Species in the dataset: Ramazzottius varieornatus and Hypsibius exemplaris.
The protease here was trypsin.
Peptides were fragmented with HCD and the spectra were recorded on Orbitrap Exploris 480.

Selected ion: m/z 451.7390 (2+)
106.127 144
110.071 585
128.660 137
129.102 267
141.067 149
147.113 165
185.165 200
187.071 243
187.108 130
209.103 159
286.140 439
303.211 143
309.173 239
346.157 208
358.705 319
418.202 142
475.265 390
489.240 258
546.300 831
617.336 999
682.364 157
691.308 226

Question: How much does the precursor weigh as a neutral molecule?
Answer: Result 901.463 Da; calc: (m/z − 1.00728) × 2.

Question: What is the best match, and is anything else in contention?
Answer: ADVAAGDRK
Match confidence: 99%

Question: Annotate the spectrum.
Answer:
  617.34 y6
  546.30 y5
  286.14 b3
  475.27 y4
  358.71 y7^2+
  129.10 y1-18
  187.07 b2
  309.17 y6^2+
  147.11 y1
  303.21 y2

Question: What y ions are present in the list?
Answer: y1, y2, y4, y5, y6 and y7.

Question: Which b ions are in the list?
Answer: b2 and b3.

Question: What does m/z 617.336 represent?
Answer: The peak at m/z 617.336 comes from y6, that is, the last 6 residues (AAGDRK), charge 1+.